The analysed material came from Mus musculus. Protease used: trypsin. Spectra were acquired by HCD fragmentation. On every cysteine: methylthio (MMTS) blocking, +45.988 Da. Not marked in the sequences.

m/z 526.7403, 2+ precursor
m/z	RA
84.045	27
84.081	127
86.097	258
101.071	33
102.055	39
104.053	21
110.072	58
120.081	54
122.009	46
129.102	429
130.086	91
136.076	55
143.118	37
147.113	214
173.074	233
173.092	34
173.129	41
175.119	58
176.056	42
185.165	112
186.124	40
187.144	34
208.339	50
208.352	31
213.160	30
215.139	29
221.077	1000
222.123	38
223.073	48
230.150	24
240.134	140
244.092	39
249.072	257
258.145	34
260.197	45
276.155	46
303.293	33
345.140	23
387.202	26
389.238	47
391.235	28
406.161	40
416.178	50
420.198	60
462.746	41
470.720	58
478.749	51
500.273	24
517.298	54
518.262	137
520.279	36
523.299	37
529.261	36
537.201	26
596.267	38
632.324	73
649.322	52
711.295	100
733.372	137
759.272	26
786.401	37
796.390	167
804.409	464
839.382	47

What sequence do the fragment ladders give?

Precursor m/z = 526.7403, charge = 2+, neutral mass = 1051.466 Da.

y ladder as read from the C-terminus, with water plus a proton (19.018) as the base:
y1 147.113: +128.095 = K
y2 276.155: +129.042 = E
y3 389.238: +113.083 = L/I
y4 517.298: +128.060 = Q
y5 632.324: +115.026 = D
y6 733.372: +101.048 = T
y7 804.409: +71.037 = A
Last y -> MH+ (whole peptide): 248.06 = a gap, perhaps C(+45.99) + V, or M(+15.99) + T

Putting the steps together: <248.06>ATDQLEK. This is not a full sequence. Mass does not tell L from I, so L stands for either.

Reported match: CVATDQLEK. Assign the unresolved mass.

248.06 Da is C(+45.99)V, whose residues add up to 248.065.
Its calculated mass is 1051.468 Da, and the precursor gives 1051.466.

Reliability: 0.99
Matched peaks: 84.045 immonium E-18; 84.081 immonium K-17; 86.097 immonium L/I; 101.071 immonium Q; 102.055 immonium E; 122.009 a1; 129.102 y1-18; 130.086 y1-17; 147.113 y1; 173.092 int AT; 221.077 a2; 244.092 int DQ; 249.072 b2; 258.145 y2-18; 276.155 y2; 345.140 int TDQ; 389.238 y3; 416.178 int ATDQ; 500.273 y4-17; 517.298 y4; 632.324 y5; 733.372 y6; 786.401 y7-18; 804.409 y7